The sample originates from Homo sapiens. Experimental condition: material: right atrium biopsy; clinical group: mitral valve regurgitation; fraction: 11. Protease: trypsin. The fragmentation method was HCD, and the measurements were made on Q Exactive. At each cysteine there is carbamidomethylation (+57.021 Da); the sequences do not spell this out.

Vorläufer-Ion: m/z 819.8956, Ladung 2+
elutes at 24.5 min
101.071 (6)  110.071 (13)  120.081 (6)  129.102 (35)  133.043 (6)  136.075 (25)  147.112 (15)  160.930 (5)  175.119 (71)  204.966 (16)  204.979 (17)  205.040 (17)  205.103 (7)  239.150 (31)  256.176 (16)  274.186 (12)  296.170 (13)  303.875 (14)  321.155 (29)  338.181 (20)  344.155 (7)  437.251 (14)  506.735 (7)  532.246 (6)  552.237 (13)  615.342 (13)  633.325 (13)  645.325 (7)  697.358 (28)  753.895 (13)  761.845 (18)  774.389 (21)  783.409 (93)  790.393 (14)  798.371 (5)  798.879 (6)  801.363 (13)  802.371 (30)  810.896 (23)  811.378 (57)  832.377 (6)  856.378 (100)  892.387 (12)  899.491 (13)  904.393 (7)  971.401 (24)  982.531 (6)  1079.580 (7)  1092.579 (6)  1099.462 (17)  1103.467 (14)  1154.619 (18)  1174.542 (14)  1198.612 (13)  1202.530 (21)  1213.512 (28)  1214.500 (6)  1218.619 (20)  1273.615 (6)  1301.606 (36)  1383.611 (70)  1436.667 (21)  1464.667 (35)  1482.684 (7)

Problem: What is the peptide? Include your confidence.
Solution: VRGLNQDCCVVYR
Reliability: 0.99

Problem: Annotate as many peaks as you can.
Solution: 856.378 [y_6], 783.409 [b_7], 175.119 [y_1], 1383.611 [y_11], 811.378 [p-NH3^2+], 1301.606 [b_11], 1464.667 [b_12], 239.150 [b_2-NH3], 321.155 [y_2-NH3], 1213.512 [y_9], 136.075 [immonium Y], 971.401 [y_7], 1436.667 [a_12], 1202.530 [b_10], 338.181 [y_2], 761.845 [y_12-NH3^2+], 1099.462 [y_8], 256.176 [b_2], 1174.542 [a_10], 437.251 [y_3], 1103.467 [b_9], 552.237 [b_9^2+], 296.170 [b_3-NH3], 101.071 [immonium Q], 1273.615 [a_11], 133.043 [immonium C(cam)]

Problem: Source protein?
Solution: Serine/threonine-protein kinase A-Raf (ARAF, P10398), residues 51 to 63.

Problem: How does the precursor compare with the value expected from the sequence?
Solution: Using the theoretical m/z of 819.8956, one obtains an error of 0.0 ppm.

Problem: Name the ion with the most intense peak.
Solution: What appears at m/z 856.378 is y_6, namely the last 6 residues (CCVVYR), charge 1+.

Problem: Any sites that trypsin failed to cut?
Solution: The sequence shows 1: after R2.